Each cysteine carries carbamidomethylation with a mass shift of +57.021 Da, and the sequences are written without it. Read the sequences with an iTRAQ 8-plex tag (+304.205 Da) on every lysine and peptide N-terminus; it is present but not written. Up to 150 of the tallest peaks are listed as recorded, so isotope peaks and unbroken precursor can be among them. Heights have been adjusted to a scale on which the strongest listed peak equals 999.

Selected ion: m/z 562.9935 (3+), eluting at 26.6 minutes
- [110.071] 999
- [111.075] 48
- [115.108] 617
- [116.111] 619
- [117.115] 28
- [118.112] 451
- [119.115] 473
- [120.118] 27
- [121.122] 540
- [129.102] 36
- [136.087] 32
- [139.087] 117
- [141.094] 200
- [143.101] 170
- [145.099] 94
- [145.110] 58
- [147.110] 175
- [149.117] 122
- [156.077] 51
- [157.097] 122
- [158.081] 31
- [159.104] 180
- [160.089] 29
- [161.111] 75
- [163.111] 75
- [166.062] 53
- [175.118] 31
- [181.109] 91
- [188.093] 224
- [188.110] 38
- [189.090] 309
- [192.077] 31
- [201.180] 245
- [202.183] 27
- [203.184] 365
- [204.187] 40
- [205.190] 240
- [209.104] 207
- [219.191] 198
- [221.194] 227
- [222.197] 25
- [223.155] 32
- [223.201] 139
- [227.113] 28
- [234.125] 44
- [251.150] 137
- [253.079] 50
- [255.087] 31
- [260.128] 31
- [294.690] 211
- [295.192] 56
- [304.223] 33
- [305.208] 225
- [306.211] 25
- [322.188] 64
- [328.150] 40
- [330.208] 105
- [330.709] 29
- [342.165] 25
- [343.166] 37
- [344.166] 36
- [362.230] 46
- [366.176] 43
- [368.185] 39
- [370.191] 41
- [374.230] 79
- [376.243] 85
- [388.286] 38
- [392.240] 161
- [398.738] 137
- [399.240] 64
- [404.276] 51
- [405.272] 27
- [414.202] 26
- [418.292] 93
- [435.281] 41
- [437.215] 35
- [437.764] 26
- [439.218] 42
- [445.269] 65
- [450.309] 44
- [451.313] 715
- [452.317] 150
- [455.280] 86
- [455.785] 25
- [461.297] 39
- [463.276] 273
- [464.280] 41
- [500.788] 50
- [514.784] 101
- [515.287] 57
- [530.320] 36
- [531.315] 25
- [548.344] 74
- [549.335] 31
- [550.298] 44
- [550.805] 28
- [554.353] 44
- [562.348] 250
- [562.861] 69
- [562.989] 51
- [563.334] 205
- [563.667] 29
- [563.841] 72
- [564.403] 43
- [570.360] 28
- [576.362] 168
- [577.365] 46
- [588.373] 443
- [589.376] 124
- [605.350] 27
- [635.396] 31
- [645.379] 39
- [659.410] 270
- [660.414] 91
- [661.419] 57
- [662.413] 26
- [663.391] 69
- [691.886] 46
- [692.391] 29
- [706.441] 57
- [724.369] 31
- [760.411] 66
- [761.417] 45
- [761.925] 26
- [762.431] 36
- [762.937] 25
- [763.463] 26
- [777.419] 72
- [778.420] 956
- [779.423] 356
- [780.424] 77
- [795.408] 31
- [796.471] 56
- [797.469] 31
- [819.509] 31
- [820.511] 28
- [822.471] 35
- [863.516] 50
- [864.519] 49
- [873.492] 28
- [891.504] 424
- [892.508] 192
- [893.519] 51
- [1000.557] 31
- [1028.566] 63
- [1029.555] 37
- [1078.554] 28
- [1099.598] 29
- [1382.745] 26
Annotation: 451.31 -> y1 | 588.37 -> y2 | 294.69 -> y2^2+ | 659.41 -> y3 | 330.21 -> y3^2+ | 796.47 -> y4 | 398.74 -> y4^2+ | 455.28 -> y5^2+ | 392.24 -> b1 | 463.28 -> b2 | 576.36 -> b3 | 663.39 -> b4 | 778.42 -> b5 | 891.50 -> b6 | 1028.57 -> b7 | 514.78 -> b7^2+ | 1099.60 -> b8 | 550.30 -> b8^2+ | 570.36 -> y2-H2O | 445.27 -> b2-H2O | 645.38 -> b4-H2O | 760.41 -> b5-H2O | 873.49 -> b6-H2O | 435.28 -> a2 | 635.40 -> a4 | 562.99 -> p^3+ | 181.11 -> internal HA-CO | 209.10 -> internal HA | 223.16 -> internal LH-CO | 251.15 -> internal LH | 322.19 -> internal LHA | 366.18 -> internal DLH | 110.07 -> immonium H | 115.11 -> reporter | 116.11 -> reporter | 117.12 -> reporter | 118.11 -> reporter | 119.12 -> reporter | 120.12 -> reporter | 121.12 -> reporter | 111.08 -> immonium H 13C | 295.19 -> y2^2+ 13C | 330.71 -> y3^2+ 13C | 399.24 -> y4^2+ 13C | 452.32 -> y1 13C | 455.79 -> y5^2+ 13C | 464.28 -> b2 13C | 515.29 -> b7^2+ 13C | 550.81 -> b8^2+ 13C | 577.37 -> b3 13C | 589.38 -> y2 13C | 660.41 -> y3 13C | 661.42 -> y3 13C2 | 761.42 -> b5-H2O 13C | 779.42 -> b5 13C | 780.42 -> b5 13C2 | 797.47 -> y4 13C | 892.51 -> b6 13C | 893.52 -> b6 13C2
Potential peptides:
1) SALSDLHAHK (confidence 99%)
Error: -5.2 ppm
Bond coverage: 9 of 9
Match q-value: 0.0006
Peptide ends: one end was not made by the enzyme

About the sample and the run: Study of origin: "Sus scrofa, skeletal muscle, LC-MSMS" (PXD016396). Origin (species): Sus scrofa domesticus. Sample conditions: run type: fraction series; strain: Duroc x Landrace x Large White crossbred; material: longissimus dorsi skeletal muscle; multiplexed diets: control (1.31% lysine), lysine deficiency (0.83% lysine), lysine rescue, pooled reference; fraction: 14. Digestion enzyme: trypsin. Instrument and fragmentation method: Orbitrap Fusion, HCD.